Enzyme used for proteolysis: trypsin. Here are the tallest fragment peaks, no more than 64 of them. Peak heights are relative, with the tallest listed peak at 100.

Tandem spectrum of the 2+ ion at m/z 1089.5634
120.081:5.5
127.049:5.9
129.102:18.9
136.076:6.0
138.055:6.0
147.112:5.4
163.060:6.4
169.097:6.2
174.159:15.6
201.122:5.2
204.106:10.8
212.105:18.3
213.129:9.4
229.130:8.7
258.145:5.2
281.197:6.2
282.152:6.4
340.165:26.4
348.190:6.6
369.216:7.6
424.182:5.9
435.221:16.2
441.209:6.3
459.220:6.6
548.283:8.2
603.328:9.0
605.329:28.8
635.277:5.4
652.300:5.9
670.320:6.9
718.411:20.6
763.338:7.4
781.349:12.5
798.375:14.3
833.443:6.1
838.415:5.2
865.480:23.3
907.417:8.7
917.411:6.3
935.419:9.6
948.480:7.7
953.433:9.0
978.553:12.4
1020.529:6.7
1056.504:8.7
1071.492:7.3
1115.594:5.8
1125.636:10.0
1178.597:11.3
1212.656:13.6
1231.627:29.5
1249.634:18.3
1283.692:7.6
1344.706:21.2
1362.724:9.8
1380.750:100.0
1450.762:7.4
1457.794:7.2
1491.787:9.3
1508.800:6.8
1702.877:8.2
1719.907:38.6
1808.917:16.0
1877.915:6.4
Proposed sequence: SGLSNPNQPASFLFLGLSGSGK
How sure: 99%
Modifications: none; Precursor error: +0.3 ppm; Explained intensity: 56%; Cleavages seen: 14 of 21; Residues the ladder does not order: S1-L3, S4-N5, P6-N7, G16-L17, G19-G21
Fragment assignments:
mz,ion
120.081,F immonium
127.049,b2-H2O
129.102,y1-H2O
147.112,y1
169.097,int(PA)
201.122,int(LS)
212.105,int(NP)
258.145,b3
348.190,y4
435.221,y5
441.209,b5-H2O
459.220,b5
605.329,y7
652.300,b7-H2O
670.320,b7
718.411,y8
781.349,b8-NH3
798.375,b8
865.480,y9
978.553,y10
1125.636,y11
1212.656,y12
1283.692,y13
1362.724,y14-H2O
1380.750,y14
1491.787,y15-NH3
1508.800,y15
1702.877,y17-NH3
1719.907,y17